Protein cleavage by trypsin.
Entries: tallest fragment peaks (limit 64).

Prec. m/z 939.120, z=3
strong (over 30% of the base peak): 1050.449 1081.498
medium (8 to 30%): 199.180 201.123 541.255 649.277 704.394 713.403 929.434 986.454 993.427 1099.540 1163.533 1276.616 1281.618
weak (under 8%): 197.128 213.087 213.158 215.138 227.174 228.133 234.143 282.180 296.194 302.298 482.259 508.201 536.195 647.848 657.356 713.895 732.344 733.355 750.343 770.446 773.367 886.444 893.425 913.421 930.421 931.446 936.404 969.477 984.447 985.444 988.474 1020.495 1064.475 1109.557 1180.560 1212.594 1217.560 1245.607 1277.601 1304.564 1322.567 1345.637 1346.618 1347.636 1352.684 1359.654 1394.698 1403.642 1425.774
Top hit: DAEGYLGETVSEAVITVPAYFNDAQR (probable)
Modified residues: none
Monoisotopic mass: 2814.3348 Da
Order not shown by the fragments: D1-Y5, G7-T9, V10-A13, F21-R26
Peak labels: 750.343 [y6]; 913.421 [y7]; 984.447 [y8]; 1081.498 [y9]; 541.255 [y9++]; 1180.560 [y10]; 1281.618 [y11]; 1394.698 [y12]; 536.195 [b5]; 649.277 [b6]; 936.404 [b9]; 1322.567 [b13]; 732.344 [y6-H2O]; 1064.475 [y9-NH3]; 1163.533 [y10-NH3]; 1304.564 [b13-H2O]; 1403.642 [b14-H2O]; 508.201 [a5]; 197.128 [int VP]; 201.123 [int TV]; 213.158 [int VI]; 215.138 [int IT]